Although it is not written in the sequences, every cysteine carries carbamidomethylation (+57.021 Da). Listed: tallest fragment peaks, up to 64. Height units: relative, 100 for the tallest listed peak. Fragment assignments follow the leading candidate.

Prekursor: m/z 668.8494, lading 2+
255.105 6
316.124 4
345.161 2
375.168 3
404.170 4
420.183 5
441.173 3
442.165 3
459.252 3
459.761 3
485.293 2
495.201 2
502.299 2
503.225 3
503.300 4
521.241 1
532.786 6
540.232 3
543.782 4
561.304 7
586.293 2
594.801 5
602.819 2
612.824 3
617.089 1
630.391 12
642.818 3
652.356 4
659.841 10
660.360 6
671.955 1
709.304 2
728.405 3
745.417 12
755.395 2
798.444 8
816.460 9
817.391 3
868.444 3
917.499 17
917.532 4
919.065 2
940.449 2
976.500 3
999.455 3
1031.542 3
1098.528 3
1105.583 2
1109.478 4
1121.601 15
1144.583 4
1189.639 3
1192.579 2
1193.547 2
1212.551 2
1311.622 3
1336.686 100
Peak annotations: [(816.46, "y7"), (917.53, "y8"), (459.25, "y8++"), (1031.54, "y9"), (420.18, "b4"), (521.24, "b5"), (798.44, "y7-H2O"), (503.23, "b5-H2O"), (1144.58, "b11-H2O"), (659.84, "precursor-H2O++"), (1336.69, "precursor")]
Interpretation: GTFNTLREAATR [90%]
Theoretical neutral mass: 1335.6895 Da
Matched intensity: 45%
Cleavages seen: 3 of 11
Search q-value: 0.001
Observed mass: 1335.684 Da
Stretches of unproven order: G1-F3, L6-R12

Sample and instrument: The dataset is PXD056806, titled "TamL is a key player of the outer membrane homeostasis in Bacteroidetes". The sample was taken from Flavobacterium johnsoniae. Sample conditions: medium: CYE medium. For digestion, trypsin was used. Measured on timsTOF Pro.